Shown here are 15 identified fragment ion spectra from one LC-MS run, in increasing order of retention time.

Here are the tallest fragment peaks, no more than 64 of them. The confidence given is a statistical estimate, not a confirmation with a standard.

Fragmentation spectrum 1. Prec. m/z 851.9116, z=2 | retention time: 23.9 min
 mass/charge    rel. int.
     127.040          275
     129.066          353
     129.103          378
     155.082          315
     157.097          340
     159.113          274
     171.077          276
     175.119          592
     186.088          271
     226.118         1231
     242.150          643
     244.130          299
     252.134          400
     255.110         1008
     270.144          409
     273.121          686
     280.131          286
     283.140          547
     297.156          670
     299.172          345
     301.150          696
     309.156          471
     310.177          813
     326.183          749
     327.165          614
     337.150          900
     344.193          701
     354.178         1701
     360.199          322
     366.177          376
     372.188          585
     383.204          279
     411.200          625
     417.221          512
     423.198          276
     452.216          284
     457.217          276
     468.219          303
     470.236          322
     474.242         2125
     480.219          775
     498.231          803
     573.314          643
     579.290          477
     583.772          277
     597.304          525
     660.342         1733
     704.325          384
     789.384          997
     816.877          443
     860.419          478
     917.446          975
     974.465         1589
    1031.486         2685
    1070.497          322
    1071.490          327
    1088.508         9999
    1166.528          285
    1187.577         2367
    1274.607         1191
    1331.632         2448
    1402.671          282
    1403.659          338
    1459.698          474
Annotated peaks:
175.119,y1 +R
360.199,y4 +GGA
417.221,y5 +G
474.242,y6 +G
573.314,y7 +V
660.342,y8 +S
789.384,y9 +E
860.419,y10 +A
917.446,y11 +G
974.465,y12 +G
1031.486,y13 +G
1088.508,y14 +G
1187.577,y15 +V
1274.607,y16 +S
1331.632,y17 +G
1402.671,y18 +A
1459.698,y19 +G
244.130,b3 +GSV
301.150,b4 +G
372.188,b5 +A
457.217,y6-NH3
1070.497,y14-H2O
1071.490,y14-NH3
226.118,b3-H2O
283.140,b4-H2O
354.178,b5-H2O
411.200,b6-H2O
498.231,b7-H2O
597.304,b8-H2O
344.193,a5
129.066,internal-GA
129.103,internal-VG-CO
157.097,internal-VG
186.088,internal-GAG
273.121,internal-GAGS
Peptide: GSVGAGSVGGGGAESVGGGGAR, probability 0.99
Share of listed intensity explained: 75%
Cleavages seen: 17 of 21
Stretches of unproven order: G1-V3, G19-A21

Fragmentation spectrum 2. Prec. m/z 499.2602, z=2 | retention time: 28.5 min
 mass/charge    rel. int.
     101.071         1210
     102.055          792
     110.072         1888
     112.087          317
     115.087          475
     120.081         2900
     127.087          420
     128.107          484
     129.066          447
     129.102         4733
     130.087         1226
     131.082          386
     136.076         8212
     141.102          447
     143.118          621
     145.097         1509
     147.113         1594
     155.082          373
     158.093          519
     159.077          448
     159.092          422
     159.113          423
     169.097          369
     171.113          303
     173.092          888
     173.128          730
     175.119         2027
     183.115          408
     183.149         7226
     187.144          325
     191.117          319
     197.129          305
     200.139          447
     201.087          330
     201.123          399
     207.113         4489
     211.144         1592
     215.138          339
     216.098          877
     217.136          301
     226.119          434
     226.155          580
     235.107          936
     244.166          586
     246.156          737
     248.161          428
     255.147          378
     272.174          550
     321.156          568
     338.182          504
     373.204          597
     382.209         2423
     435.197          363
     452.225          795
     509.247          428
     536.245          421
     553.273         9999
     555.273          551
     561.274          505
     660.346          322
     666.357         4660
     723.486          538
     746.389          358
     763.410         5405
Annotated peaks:
175.119,y1 +R
338.182,y2 +Y
452.225,y3 +N
553.273,y4 +T
666.357,y5 +I
763.410,y6 +P
382.209,y6++
235.107,b2 +YA
158.093,y1-NH3
321.156,y2-NH3
435.197,y3-NH3
536.245,y4-NH3
746.389,y6-NH3
373.204,y6-H2O++
207.113,a2
141.102,internal-AP-CO
169.097,internal-AP
183.149,internal-PI-CO
187.144,internal-IT-CO
197.129,internal-IT-H2O
211.144,internal-PI
215.138,internal-IT
216.098,internal-TN
112.087,immonium R-NH3
136.076,immonium Y
Peptide: YAPITNYR, probability 0.99
Share of listed intensity explained: 64%
Cleavages seen: 6 of 7
Stretches of unproven order: Y1-A2

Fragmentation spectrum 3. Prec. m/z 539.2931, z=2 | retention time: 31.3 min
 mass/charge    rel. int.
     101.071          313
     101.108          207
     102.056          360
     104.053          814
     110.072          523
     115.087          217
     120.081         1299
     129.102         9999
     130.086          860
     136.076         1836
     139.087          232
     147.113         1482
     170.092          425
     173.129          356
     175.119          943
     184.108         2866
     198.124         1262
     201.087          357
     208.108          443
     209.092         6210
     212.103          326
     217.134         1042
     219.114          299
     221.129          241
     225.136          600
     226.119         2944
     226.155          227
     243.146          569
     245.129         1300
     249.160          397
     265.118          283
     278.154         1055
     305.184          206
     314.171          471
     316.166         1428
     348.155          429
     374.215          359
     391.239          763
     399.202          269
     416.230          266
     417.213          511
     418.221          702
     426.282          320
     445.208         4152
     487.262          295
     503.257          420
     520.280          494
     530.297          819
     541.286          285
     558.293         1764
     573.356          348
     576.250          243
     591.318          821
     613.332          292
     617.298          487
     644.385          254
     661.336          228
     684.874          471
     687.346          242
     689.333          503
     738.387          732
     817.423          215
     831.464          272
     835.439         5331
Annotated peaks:
147.113,y1 +K
278.154,y2 +M
391.239,y3 +I
520.280,y4 +E
591.318,y5 +A
738.387,y6 +F
835.439,y7 +P
418.221,y7++
243.146,b2 +NK
487.262,b4 +PF
687.346,b6 +AE
129.102,y1-H2O
130.086,y1-NH3
374.215,y3-NH3
503.257,y4-NH3
817.423,y7-H2O
225.136,b2-H2O
226.119,b2-NH3
314.171,internal-AEI
316.166,internal-PFA
348.155,internal-FAE
445.208,internal-PFAE
558.293,internal-PFAEI
689.333,internal-PFAEIM
101.108,immonium K
102.056,immonium E
104.053,immonium M
120.081,immonium F
Peptide: NKPFAEIMK, probability 0.99
Share of listed intensity explained: 61%
Cleavages seen: 7 of 8
Stretches of unproven order: N1-K2

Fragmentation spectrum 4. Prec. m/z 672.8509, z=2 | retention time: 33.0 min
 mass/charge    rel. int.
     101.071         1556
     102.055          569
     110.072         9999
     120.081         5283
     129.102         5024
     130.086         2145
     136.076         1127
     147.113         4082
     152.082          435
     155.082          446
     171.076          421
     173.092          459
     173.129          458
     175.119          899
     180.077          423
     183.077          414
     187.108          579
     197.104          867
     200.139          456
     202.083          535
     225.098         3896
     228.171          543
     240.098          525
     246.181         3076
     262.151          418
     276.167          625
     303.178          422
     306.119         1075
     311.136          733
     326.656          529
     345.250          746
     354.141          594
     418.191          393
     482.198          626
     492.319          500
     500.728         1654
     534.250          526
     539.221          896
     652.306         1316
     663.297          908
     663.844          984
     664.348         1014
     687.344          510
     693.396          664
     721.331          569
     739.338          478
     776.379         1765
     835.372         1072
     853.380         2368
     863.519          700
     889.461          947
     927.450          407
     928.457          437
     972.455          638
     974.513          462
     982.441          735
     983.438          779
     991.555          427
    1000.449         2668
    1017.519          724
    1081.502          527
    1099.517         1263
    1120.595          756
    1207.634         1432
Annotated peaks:
147.113,y1 +K
246.181,y2 +V
345.250,y3 +V
492.319,y4 +F
693.396,y6 +SN
991.555,y9 +QGL
1120.595,y10 +E
1207.634,y11 +S
225.098,b2 +HS
354.141,b3 +E
482.198,b4 +Q
539.221,b5 +G
652.306,b6 +L
326.656,b6++
739.338,b7 +S
853.380,b8 +N
1000.449,b9 +F
500.728,b9++
1099.517,b10 +V
129.102,y1-H2O
130.086,y1-NH3
228.171,y2-H2O
721.331,b7-H2O
835.372,b8-H2O
418.191,b8-H2O++
982.441,b9-H2O
1081.502,b10-H2O
197.104,a2
972.455,a9
663.844,prec-H2O++
202.083,internal-SN
101.071,immonium Q
102.055,immonium E
110.072,immonium H
120.081,immonium F
664.348,prec-H2O++ 13C
983.438,b9-H2O 13C
Peptide: HSEQGLSNFVVK, probability 0.99
Share of listed intensity explained: 78%
Cleavages seen: 11 of 11
Stretches of unproven order: none

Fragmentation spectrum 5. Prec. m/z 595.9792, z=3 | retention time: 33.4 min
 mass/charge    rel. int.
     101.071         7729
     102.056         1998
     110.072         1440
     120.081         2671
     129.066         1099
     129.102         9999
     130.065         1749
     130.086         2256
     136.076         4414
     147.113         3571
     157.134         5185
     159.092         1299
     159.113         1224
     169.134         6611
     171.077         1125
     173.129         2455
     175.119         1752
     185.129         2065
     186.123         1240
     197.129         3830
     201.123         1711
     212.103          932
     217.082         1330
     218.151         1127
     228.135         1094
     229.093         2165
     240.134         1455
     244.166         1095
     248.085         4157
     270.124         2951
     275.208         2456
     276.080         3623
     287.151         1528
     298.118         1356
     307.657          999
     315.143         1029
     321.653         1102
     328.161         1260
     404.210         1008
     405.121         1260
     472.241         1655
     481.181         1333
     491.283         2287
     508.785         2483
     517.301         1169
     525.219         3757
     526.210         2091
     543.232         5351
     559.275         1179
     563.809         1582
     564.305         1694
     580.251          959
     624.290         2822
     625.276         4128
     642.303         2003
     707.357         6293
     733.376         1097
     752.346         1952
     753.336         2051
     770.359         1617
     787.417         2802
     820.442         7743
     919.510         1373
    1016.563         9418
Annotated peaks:
147.113,y1 +K
275.208,y2 +K
491.283,y4 +SE
707.357,y6 +SE
820.442,y7 +I
919.510,y8 +V
1016.563,y9 +P
508.785,y9++
315.143,b2 +QW
543.232,b4 +NN
642.303,b5 +V
770.359,b6 +Q
129.102,y1-H2O
130.086,y1-NH3
563.809,y10-H2O++
564.305,y10-NH3++
298.118,b2-NH3
525.219,b4-H2O
526.210,b4-NH3
624.290,b5-H2O
625.276,b5-NH3
752.346,b6-H2O
753.336,b6-NH3
101.071,a1
287.151,a2
169.134,internal-PV-CO
173.129,internal-IS-CO
197.129,internal-PV
201.123,internal-IS
217.082,internal-SE
228.135,internal-VQ
229.093,internal-NN
328.161,internal-NNV
102.056,immonium E
159.092,immonium W
Peptide: QWNNVQPVISESEKK, probability 0.99
Share of listed intensity explained: 68%
Cleavages seen: 10 of 14
Stretches of unproven order: Q1-W2, S10-E11, S12-E13

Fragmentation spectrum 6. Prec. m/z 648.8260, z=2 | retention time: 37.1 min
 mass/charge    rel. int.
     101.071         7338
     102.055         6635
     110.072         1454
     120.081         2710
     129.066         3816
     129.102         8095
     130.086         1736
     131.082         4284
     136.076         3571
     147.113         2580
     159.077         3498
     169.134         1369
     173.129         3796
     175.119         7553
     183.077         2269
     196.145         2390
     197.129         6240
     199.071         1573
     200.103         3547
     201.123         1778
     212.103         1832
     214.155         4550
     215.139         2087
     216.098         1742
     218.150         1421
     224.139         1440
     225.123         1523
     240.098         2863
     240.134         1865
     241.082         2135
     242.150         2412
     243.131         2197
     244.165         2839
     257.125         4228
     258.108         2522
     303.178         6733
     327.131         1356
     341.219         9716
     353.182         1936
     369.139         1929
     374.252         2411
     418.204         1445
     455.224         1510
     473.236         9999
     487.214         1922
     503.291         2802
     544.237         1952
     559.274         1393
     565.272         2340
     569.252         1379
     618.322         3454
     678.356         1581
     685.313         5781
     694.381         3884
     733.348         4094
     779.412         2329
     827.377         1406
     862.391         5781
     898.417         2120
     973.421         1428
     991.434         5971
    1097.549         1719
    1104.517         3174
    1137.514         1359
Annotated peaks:
147.113,y1 +K
473.236,y4 +PND
685.313,y6 +PD
1097.549,y10
200.103,b2 +AQ
257.125,b3 +G
129.102,y1-H2O
130.086,y1-NH3
455.224,y4-H2O
183.077,b2-NH3
240.098,b3-NH3
353.182,b4-NH3
101.071,immonium Q
102.055,immonium E
Peptide: AQGLEIPDPNDK, probability 0.90
Share of listed intensity explained: 29%
Cleavages seen: 5 of 11
Stretches of unproven order: A1-Q2, L4-I6, P7-D8, P9-D11

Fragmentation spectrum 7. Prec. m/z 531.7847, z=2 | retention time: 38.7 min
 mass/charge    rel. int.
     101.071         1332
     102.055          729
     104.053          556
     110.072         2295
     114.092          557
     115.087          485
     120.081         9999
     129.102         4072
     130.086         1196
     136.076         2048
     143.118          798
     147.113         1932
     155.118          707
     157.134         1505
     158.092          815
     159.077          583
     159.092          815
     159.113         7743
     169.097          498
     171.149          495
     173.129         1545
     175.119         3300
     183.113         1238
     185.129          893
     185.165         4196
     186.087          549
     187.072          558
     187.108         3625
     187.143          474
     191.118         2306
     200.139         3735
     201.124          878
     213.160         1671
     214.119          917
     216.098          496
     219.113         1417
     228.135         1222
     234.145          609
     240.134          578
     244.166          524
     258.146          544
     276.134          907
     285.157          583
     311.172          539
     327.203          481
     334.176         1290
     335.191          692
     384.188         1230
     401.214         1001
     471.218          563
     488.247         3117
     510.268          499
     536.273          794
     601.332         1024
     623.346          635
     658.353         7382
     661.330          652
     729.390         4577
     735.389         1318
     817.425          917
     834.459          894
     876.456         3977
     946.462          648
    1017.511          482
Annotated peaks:
175.119,y1 +R
401.214,y3 +PE
488.247,y4 +S
601.332,y5 +I
658.353,y6 +G
729.390,y7 +A
876.456,y8 +F
187.108,b2 +SV
334.176,b3 +F
158.092,y1-NH3
384.188,y3-NH3
471.218,y4-NH3
169.097,b2-H2O
159.113,a2
173.129,internal-IS-CO
183.113,internal-IS-H2O
191.118,internal-FA-CO
201.124,internal-IS
219.113,internal-FA
240.134,internal-GIS-H2O
258.146,internal-GIS
276.134,internal-FAG
102.055,immonium E
120.081,immonium F
Peptide: SVFAGISPER, probability 0.99
Share of listed intensity explained: 58%
Cleavages seen: 7 of 9
Stretches of unproven order: S1-V2, P8-E9

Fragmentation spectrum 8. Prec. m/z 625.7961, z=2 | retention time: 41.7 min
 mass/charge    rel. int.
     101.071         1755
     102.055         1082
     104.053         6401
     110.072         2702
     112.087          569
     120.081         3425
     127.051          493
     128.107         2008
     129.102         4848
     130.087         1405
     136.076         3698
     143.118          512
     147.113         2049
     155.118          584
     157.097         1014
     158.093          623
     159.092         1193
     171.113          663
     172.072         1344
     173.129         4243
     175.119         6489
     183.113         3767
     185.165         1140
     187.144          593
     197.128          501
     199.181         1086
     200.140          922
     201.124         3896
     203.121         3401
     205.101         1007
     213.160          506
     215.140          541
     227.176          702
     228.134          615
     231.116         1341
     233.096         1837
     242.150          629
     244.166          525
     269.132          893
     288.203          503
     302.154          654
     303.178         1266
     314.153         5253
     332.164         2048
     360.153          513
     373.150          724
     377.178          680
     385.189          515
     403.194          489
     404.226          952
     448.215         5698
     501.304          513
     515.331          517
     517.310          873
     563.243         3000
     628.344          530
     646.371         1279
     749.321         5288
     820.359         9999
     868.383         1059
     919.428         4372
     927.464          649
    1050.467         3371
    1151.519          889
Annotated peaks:
175.119,y1 +R
377.178,y3 +SD
448.215,y4 +A
563.243,y5 +D
749.321,y6 +W
820.359,y7 +A
919.428,y8 +V
1050.467,y9 +M
1151.519,y10 +T
201.124,b2 +VT
332.164,b3 +M
158.093,y1-NH3
360.153,y3-NH3
183.113,b2-H2O
314.153,b3-H2O
173.129,a2
143.118,internal-VA-CO
171.113,internal-VA
203.121,internal-MV-CO
205.101,internal-TM-CO
231.116,internal-MV
233.096,internal-TM
302.154,internal-MVA
373.150,internal-AWD
104.053,immonium M
112.087,immonium R-NH3
159.092,immonium W
Peptide: VTMVAWDASDR, probability 0.99
Share of listed intensity explained: 64%
Cleavages seen: 9 of 10
Stretches of unproven order: S9-D10

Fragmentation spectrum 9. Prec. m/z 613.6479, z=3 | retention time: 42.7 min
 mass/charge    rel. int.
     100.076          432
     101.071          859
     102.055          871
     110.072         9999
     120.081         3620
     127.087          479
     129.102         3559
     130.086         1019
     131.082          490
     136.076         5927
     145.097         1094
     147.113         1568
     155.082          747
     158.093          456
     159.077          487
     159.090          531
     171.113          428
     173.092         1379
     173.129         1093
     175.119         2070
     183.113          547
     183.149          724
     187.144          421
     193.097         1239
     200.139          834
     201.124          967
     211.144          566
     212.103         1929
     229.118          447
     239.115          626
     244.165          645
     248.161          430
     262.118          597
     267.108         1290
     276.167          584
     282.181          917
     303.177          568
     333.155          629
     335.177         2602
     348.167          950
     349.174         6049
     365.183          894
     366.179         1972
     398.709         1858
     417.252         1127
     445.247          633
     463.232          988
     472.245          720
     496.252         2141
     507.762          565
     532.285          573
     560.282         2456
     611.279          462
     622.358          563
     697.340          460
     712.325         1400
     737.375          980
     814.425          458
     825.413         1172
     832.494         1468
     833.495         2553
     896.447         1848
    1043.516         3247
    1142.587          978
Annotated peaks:
175.119,y1 +R
496.252,y4 +SAY
611.279,y5 +D
712.325,y6 +T
825.413,y7 +I
896.447,y8 +A
1043.516,y9 +F
1142.587,y10 +V
737.375,y13++ +PPH
267.108,b2 +HE
366.179,b3 +V
463.232,b4 +P
560.282,b5 +P
697.340,b6 +H
349.174,b6++
398.709,b7++ +V
472.245,b8++ +F
507.762,b9++ +A
158.093,y1-NH3
348.167,b3-H2O
239.115,a2
532.285,a5
131.082,internal-SA-CO
159.077,internal-SA
201.124,internal-EV-CO
229.118,internal-EV
102.055,immonium E
110.072,immonium H
120.081,immonium F
136.076,immonium Y
Peptide: HEVPPHVFAITDSAYR, probability 0.99
Share of listed intensity explained: 62%
Cleavages seen: 12 of 15
Stretches of unproven order: H1-E2, S13-Y15

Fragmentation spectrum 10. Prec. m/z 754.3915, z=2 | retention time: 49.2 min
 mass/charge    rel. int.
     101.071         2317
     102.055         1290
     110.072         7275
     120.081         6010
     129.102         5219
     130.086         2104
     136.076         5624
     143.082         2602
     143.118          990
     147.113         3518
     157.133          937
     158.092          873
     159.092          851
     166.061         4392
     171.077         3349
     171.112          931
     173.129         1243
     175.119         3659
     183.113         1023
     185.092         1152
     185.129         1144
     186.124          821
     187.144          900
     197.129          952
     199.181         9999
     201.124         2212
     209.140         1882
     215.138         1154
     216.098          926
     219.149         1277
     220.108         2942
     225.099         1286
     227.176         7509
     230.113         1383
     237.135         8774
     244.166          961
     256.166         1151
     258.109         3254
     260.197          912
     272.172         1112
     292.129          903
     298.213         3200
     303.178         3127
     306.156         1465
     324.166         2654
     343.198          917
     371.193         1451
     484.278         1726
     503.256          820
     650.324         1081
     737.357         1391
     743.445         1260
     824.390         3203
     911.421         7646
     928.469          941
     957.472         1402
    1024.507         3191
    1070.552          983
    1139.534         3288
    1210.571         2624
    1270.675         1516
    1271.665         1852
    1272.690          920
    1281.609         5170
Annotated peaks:
175.119,y1 +R
303.178,y2 +Q
503.256,y4 +AE
650.324,y5 +F
737.357,y6 +S
824.390,y7 +S
911.421,y8 +S
1024.507,y9 +I
1139.534,y10 +D
1210.571,y11 +A
1281.609,y12 +A
227.176,b2 +LI
298.213,b3 +A
484.278,b5 +AD
158.092,y1-NH3
199.181,a2
143.082,internal-AA
157.133,internal-IA-CO
173.129,internal-IS-CO
183.113,internal-IS-H2O
185.129,internal-IA
201.124,internal-IS
230.113,internal-EQ-CO
256.166,internal-IAA
258.109,internal-EQ
371.193,internal-IAAD
101.071,immonium Q
102.055,immonium E
120.081,immonium F
Peptide: LIAADISSSFAEQR, probability 0.99
Share of listed intensity explained: 53%
Cleavages seen: 11 of 13
Stretches of unproven order: A11-E12

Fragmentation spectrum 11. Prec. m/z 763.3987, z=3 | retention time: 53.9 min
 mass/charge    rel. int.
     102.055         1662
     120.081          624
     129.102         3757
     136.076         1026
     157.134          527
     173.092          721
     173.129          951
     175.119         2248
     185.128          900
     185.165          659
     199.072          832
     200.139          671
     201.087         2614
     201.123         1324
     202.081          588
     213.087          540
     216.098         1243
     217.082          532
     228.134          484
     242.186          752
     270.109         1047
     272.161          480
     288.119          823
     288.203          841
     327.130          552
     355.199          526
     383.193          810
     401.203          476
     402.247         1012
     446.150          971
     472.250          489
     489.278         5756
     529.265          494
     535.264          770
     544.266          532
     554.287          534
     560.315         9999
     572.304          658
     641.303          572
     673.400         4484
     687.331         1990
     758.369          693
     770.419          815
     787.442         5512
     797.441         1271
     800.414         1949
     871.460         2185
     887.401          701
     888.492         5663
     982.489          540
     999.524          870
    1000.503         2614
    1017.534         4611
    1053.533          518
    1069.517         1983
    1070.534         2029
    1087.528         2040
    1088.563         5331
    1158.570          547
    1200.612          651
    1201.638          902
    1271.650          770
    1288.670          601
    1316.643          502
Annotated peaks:
175.119,y1 +R
288.203,y2 +I
402.247,y3 +N
489.278,y4 +S
560.315,y5 +A
673.400,y6 +L
787.442,y7 +N
888.492,y8 +T
1017.534,y9 +E
1088.563,y10 +A
242.186,b2 +LK
572.304,b5 +NSE
687.331,b6 +D
800.414,b7 +I
871.460,b8 +A
1000.503,b9 +E
1087.528,b10 +S
544.266,b10++
1200.612,b11 +L
1271.650,b12 +A
472.250,y4-NH3
770.419,y7-NH3
999.524,y9-H2O
982.489,b9-H2O
1069.517,b10-H2O
535.264,b10-H2O++
157.134,internal-IA-CO
173.092,internal-AE-CO
173.129,internal-SL-CO
185.128,internal-IA
199.072,internal-SE-H2O
200.139,internal-NL-CO
201.087,internal-AE
201.123,internal-SL
202.081,internal-NS
216.098,internal-TN
217.082,internal-SE
228.134,internal-NL
270.109,internal-AES-H2O
272.161,internal-SLA
288.119,internal-AES
401.203,internal-IAES
446.150,internal-NSED
102.055,immonium E
Peptide: LKNSEDIAESLAETNLASNIR, probability 0.99
Share of listed intensity explained: 82%
Cleavages seen: 17 of 20
Stretches of unproven order: L1-K2, N3-E5

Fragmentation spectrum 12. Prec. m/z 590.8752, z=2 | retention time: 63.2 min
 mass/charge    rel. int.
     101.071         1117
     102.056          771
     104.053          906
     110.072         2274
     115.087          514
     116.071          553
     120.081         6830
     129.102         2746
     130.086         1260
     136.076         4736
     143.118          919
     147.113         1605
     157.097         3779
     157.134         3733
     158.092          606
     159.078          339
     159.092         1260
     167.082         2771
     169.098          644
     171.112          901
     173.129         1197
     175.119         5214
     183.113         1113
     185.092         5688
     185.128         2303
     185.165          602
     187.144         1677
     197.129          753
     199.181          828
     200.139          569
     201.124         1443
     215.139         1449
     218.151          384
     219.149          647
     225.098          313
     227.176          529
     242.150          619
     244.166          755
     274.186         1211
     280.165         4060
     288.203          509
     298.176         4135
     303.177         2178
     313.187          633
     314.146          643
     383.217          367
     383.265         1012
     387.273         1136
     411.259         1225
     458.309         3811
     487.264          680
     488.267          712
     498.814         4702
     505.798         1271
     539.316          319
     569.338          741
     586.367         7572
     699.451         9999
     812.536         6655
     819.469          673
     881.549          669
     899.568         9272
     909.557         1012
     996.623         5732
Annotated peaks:
175.119,y1 +R
274.186,y2 +V
387.273,y3 +L
458.309,y4 +A
586.367,y5 +Q
699.451,y6 +L
812.536,y7 +L
899.568,y8 +S
996.623,y9 +P
498.814,y9++
185.128,b2 +LA
158.092,y1-NH3
569.338,y5-NH3
881.549,y8-H2O
157.134,a2
157.097,internal-PS-CO
167.082,internal-PS-H2O
169.098,internal-AP
173.129,internal-SL-CO
183.113,internal-SL-H2O
185.092,internal-PS
199.181,internal-LL-CO
201.124,internal-SL
227.176,internal-LL
242.150,internal-LQ
280.165,internal-PSL-H2O
298.176,internal-PSL
313.187,internal-LQA
411.259,internal-PSLL
539.316,internal-PSLLQ
101.071,immonium Q
Peptide: LAPSLLQALVR, probability 0.99
Share of listed intensity explained: 69%
Cleavages seen: 9 of 10
Stretches of unproven order: L1-A2

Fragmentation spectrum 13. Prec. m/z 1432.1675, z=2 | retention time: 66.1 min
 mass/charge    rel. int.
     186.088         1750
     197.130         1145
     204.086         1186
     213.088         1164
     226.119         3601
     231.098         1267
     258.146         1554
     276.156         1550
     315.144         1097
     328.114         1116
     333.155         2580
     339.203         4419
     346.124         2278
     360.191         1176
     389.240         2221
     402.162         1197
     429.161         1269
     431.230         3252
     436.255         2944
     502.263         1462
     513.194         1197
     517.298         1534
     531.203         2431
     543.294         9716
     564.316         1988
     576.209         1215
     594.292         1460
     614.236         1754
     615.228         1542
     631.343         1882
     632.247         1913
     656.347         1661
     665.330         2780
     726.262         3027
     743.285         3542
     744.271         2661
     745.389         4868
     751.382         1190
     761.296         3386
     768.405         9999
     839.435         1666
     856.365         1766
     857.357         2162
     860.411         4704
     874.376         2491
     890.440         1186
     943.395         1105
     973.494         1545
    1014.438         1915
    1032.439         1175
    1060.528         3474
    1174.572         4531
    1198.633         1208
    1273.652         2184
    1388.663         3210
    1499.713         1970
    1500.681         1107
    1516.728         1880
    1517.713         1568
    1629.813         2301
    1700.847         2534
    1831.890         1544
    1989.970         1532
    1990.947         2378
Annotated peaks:
276.156,y2 +EK
389.240,y3 +I
517.298,y4 +Q
631.343,y5 +N
745.389,y6 +N
860.411,y7 +D
973.494,y8 +L
1060.528,y9 +S
1174.572,y10 +N
1273.652,y11 +V
1388.663,y12 +D
1516.728,y13 +Q
1629.813,y14 +L
1700.847,y15 +A
1831.890,y16 +M
1989.970,y18 +SA
186.088,b2 +NA
402.162,b4 +TD
531.203,b5 +E
632.247,b6 +T
761.296,b7 +E
874.376,b8 +I
258.146,y2-H2O
1499.713,y13-NH3
513.194,b5-H2O
614.236,b6-H2O
615.228,b6-NH3
743.285,b7-H2O
744.271,b7-NH3
856.365,b8-H2O
857.357,b8-NH3
943.395,b9-H2O
1014.438,b10-H2O
213.088,internal-ET-H2O
231.098,internal-ET
328.114,internal-TDE-H2O
346.124,internal-TDE
Peptide: NATDETEISAMALQDVNSLDNNQIEK, probability 0.99
Share of listed intensity explained: 55%
Cleavages seen: 21 of 25
Stretches of unproven order: N1-A2, T3-D4, S9-A10, E25-K26

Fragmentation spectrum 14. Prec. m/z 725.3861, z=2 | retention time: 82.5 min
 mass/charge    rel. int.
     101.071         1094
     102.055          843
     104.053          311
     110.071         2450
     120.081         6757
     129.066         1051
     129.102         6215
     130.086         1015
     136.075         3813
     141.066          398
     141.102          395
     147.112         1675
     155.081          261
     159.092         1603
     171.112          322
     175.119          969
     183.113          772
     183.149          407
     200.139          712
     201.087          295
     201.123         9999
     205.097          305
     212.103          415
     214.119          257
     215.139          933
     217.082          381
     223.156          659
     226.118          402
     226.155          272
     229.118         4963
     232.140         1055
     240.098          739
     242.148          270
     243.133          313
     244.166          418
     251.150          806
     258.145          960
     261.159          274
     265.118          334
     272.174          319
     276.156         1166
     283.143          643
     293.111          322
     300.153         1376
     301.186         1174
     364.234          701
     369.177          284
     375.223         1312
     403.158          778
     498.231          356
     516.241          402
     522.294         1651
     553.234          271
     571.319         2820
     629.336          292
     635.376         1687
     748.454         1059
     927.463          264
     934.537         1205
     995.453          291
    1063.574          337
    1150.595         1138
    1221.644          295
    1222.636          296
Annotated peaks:
147.112,y1 +K
276.156,y2 +E
375.223,y3 +V
522.294,y4 +F
635.376,y5 +L
748.454,y6 +I
934.537,y7 +W
1063.574,y8 +E
1150.595,y9 +S
1221.644,y10 +A
229.118,b2 +DL
300.153,b3 +A
129.102,y1-H2O
130.086,y1-NH3
258.145,y2-H2O
369.177,b4-H2O
201.123,a2
217.082,internal-SE
261.159,internal-LF
403.158,internal-SEW
516.241,internal-SEWI
102.055,immonium E
120.081,immonium F
159.092,immonium W
Peptide: DLASEWILFVEK, probability 0.99
Share of listed intensity explained: 63%
Cleavages seen: 10 of 11
Stretches of unproven order: D1-L2

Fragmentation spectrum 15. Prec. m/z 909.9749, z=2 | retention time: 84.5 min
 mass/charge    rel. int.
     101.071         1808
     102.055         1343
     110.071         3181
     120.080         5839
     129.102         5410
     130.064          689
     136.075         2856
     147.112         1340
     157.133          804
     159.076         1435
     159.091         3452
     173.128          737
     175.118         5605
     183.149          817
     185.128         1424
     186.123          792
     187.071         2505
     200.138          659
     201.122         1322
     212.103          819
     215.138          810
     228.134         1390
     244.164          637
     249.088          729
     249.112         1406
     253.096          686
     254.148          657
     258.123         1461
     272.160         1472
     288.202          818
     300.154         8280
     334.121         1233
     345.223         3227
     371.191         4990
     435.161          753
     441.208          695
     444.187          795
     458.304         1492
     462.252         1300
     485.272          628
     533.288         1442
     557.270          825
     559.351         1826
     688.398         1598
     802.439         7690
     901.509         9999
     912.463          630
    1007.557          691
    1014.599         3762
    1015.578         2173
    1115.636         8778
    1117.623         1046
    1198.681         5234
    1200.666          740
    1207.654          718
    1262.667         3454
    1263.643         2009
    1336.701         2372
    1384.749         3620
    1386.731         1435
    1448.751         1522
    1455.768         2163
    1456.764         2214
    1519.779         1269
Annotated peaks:
175.118,y1 +R
288.202,y2 +I
345.223,y3 +G
458.304,y4 +L
559.351,y5 +T
688.398,y6 +E
802.439,y7 +N
901.509,y8 +V
1014.599,y9 +L
1115.636,y10 +T
1262.667,y11 +M[Oxidation]
1448.751,y12 +W
1519.779,y13 +A
187.071,b2 +DA
300.154,b3 +I
371.191,b4 +A
557.270,b5 +W
1198.681,y11-CH4SO
1384.749,y12-CH4SO
159.076,a2
272.160,a3
157.133,internal-AI-CO
185.128,internal-AI
215.138,internal-TL
249.088,internal-M[Oxidation]T
258.123,internal-AW
334.121,internal-WM[Oxidation]
102.055,immonium E
159.091,immonium W
Peptide: DAIAWM[Oxidation]TLVNETLGIR, probability 0.99
Share of listed intensity explained: 63%
Cleavages seen: 14 of 15
Stretches of unproven order: D1-A2

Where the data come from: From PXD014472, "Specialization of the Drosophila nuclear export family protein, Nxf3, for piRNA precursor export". The material is from Drosophila melanogaster. The study asks how piRNA precursors from dual-strand clusters in Drosophila ovaries are exported from the nucleus, and identifies Bootlegger and Nxf3 as required factors. Nxf3 was immunoprecipitated from wild-type ovaries and its co-purifying proteins were identified by mass spectrometry. Recorded for this sample: strain: w1118; material: ovary; genotype: wild type (control); time: 3-5 days old; treatment: Nxf3 immunoprecipitation; extract: anti-Nxf3 immunoprecipitate, on-bead trypsin digest. Digest: trypsin. MS/MS on Q Exactive HF, fragmentation by HCD.